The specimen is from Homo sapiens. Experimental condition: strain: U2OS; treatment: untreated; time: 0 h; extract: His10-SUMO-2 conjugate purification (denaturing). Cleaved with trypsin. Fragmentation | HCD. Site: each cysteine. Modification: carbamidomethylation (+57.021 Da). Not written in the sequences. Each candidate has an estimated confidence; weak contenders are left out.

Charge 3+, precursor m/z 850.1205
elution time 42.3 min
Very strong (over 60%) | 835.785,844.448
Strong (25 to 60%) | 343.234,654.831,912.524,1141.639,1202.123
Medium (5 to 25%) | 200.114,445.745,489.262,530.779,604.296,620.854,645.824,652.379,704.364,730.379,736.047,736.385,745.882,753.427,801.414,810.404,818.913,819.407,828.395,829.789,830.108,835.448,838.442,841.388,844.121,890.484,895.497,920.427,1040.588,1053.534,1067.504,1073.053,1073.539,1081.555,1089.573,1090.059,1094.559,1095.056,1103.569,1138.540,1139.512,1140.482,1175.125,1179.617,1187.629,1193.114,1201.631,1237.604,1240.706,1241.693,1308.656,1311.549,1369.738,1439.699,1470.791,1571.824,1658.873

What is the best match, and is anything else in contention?
#1 [Carbamyl]-RPELLTHSTTEVTQPRTNTPVK (prob. 99%)

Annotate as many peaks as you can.
y3 at 343.23; y8 at 912.52; y9 at 1040.59; y10 at 1141.64; y11 at 1240.71; y11^2 at 620.85; y12 at 1369.74; y13 at 1470.79; y14 at 1571.82; y15 at 1658.87; y21^2 at 1175.13; b1 at 200.11; b5 at 652.38; b6 at 753.43; b7 at 890.48; b7^2 at 445.75; b8^2 at 489.26; b10 at 1179.62; b11 at 1308.66; b11^2 at 654.83; b12^2 at 704.36; b14^2 at 818.91; b19^2 at 1103.57; b21^2 at 1201.63; y8-NH3 at 895.50; b9-H2O^2 at 530.78; b11-H2O^2 at 645.82; b13-H2O^2 at 745.88; b14-NH3^2 at 810.40; b19-H2O^2 at 1094.56; b19-NH3^2 at 1095.06; b21-NH3^2 at 1193.11; parent-H2O^3 at 844.12; parent-NH3^3 at 844.45; b14^2 13C at 819.41; b21^2 13C at 1202.12

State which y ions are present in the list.
y3, y8, y9, y10, y11, y12, y13, y14, y15 and y21.

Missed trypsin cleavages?
Total missed: 1 (after R16).